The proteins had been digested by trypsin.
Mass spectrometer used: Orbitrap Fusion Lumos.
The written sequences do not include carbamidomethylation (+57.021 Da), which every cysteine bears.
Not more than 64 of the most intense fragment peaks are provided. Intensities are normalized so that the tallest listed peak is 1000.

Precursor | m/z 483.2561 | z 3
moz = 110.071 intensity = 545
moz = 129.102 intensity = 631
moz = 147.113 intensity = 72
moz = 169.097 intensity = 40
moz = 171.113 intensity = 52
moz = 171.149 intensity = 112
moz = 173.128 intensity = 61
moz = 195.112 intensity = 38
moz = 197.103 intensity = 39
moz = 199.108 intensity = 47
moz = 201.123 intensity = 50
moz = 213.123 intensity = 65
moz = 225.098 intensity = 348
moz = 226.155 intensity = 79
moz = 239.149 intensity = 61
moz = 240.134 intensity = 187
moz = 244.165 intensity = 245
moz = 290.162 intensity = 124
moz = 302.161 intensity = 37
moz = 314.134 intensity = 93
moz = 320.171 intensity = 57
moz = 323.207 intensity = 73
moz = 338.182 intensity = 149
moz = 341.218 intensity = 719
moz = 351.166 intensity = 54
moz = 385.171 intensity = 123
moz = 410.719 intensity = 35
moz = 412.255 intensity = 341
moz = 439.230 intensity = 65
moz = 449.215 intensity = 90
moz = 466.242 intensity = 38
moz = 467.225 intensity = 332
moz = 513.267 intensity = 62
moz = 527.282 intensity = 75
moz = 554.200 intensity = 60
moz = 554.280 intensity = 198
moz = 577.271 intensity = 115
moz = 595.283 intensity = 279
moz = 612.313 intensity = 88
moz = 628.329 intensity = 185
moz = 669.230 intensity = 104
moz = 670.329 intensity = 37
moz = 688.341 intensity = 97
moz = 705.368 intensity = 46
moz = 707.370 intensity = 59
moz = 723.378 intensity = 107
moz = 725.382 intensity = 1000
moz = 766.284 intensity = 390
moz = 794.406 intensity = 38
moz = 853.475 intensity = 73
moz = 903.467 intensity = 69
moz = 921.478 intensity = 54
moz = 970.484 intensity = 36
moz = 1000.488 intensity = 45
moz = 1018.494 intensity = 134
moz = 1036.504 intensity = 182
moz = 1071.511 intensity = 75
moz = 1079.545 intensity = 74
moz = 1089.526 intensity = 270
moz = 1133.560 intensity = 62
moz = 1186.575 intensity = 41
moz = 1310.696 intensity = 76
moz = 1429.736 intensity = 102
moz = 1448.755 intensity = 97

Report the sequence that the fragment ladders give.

Charge 3+ and m/z 483.2561 put the neutral mass of the precursor at 1446.746 Da.

y ions, from the C-terminus, starting at water plus a proton (19.018):
y1 147.113: +128.095 = K
y2 244.165: +97.052 = P
y3 341.218: +97.053 = P
y4 412.255: +71.037 = A
y5 527.282: +115.027 = D
y6 628.329: +101.047 = T
y7 725.382: +97.053 = P
y8 853.475: +128.093 = K
y 1310.696: +457.221 = a stretch of undetermined residues
Gap between the last y ion and the whole peptide (MH+): 137.06 = H

We read the b series from the N-terminus, starting from a proton (1.007):
b2 225.098: +224.091 = a gap that may be H + S (this step gives no order)
b3 338.182: +113.084 = L/I
b4 467.225: +129.043 = E
b5 595.283: +128.058 = Q
b6 723.378: +128.095 = K
b8 921.478: +198.100 = a gap that may be P + T (this step gives no order)
b9 1036.504: +115.026 = D

b 225.098 plus y 1310.696 differs from the neutral mass plus two protons by 87.03 = S

The peptide in the match is HSLEQKPTDAPPK, at 1446.747 Da by calculation. Caveat: nothing in these steps tells L from I.

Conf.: near certain, 99%
Fragment assignments: 110.071 = H immonium, 129.102 = y1-H2O, 147.113 = y1, 169.097 = AP internal, 171.113 = y3^2, 173.128 = SL-CO internal, 195.112 = PP internal, 197.103 = a2, 199.108 = PT internal, 201.123 = SL internal, 225.098 = b2, 226.155 = y2-H2O, 244.165 = y2, 314.134 = PTD internal, 320.171 = b3-H2O, 323.207 = y3-H2O, 338.182 = b3, 341.218 = y3, 385.171 = PTDA internal, 410.719 = b7^2, 412.255 = y4, 439.230 = a4, 449.215 = b4-H2O, 467.225 = b4, 527.282 = y5, 554.280 = b10^2, 577.271 = b5-H2O, 595.283 = b5, 628.329 = y6, 705.368 = b6-H2O, 707.370 = y7-H2O, 723.378 = b6, 725.382 = y7, 853.475 = y8, 903.467 = b8-H2O, 921.478 = b8, 1018.494 = b9-H2O, 1036.504 = b9, 1089.526 = b10-H2O, 1186.575 = b11-H2O, 1310.696 = y12